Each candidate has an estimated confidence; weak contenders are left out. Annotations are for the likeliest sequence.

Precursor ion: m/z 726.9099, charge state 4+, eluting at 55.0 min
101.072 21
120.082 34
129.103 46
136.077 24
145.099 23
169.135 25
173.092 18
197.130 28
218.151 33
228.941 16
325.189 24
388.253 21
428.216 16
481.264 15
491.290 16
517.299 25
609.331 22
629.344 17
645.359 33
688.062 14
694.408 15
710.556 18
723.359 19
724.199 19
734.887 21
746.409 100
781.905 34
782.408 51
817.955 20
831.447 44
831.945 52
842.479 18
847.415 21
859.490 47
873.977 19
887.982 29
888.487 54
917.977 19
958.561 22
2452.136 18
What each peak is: [(218.151, "y2+"), (388.253, "y4+"), (517.299, "y5+"), (645.359, "y6+"), (746.409, "y7+"), (859.490, "y8+"), (958.561, "y9+"), (173.092, "b2+"), (129.103, "y1-H2O+"), (145.099, "a2+"), (325.189, "internal-PVQ"), (428.216, "internal-QEAV"), (101.072, "imm. Q"), (120.082, "imm. F")]
Proposed peptide: ATPVQGLNVFDILNHDVLVLTQEAVAK
Confidence: high
Mods: none
Elemental formula: C131H214N34O40
Theoretical neutral mass: 2903.5757 Da
Mass error: +12.0 ppm
Protein match: Large ribosomal subunit protein uL4 (rplD, A0A8S0WEH9)
Position in protein: 175-201
Measured neutral mass: 2903.610 Da
Stretches of unproven order: A1-T2, P3-L18, A24-V25, A26-K27

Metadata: The sample was prepared from Acididesulfobacillus acetoxydans. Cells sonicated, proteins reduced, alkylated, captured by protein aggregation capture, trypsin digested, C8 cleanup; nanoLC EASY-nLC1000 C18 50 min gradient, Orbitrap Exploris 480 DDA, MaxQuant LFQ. Recorded for this sample: strain: DSM 29876; material: cells; medium: anoxic basal medium with glycerol and yeast extract; time: mid-exponential phase; treatment: nitrate as electron acceptor (20 mM nitrate). Digestion was done with trypsin. Instrument = Orbitrap Exploris 480; fragmentation = HCD.